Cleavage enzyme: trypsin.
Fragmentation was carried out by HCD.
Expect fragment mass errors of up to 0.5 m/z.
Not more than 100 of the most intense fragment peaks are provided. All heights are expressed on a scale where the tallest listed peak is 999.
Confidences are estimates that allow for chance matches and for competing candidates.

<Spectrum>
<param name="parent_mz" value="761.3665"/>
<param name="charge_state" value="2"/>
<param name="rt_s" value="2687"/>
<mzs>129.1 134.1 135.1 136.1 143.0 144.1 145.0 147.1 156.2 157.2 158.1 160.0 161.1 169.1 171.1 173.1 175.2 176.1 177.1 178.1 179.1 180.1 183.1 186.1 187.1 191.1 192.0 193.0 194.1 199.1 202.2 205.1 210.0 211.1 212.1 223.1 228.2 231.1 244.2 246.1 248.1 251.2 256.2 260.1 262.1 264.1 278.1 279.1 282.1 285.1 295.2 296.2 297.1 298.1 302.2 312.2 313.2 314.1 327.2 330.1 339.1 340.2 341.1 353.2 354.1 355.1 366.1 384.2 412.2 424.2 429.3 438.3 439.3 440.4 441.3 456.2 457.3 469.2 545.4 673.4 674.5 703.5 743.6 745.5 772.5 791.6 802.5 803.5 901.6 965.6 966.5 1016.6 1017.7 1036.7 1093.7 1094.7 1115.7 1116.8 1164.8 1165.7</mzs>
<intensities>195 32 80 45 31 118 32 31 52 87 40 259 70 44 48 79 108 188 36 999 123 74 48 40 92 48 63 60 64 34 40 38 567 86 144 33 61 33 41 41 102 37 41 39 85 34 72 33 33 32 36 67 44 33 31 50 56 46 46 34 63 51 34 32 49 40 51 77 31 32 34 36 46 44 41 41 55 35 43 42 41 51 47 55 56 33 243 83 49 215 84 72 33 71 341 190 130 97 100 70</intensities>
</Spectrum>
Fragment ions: 129.1 (a2), 157.2 (b2), 175.2 (y1), 244.2 (b3), 429.3 (b5), 545.4 (y4), 745.5 (y6), 802.5 (y7), 803.5 (y7 13C), 965.6 (y8), 966.5 (y8 13C), 1036.7 (y9), 1093.7 (y10), 1094.7 (y10 13C), 1164.8 (y11), 1165.7 (y11 13C)
Proposed peptide: VGSNAGAYGAEALE[Carbamidomethyl]R (0.70)
Precursor neutral mass: 1520.718 Da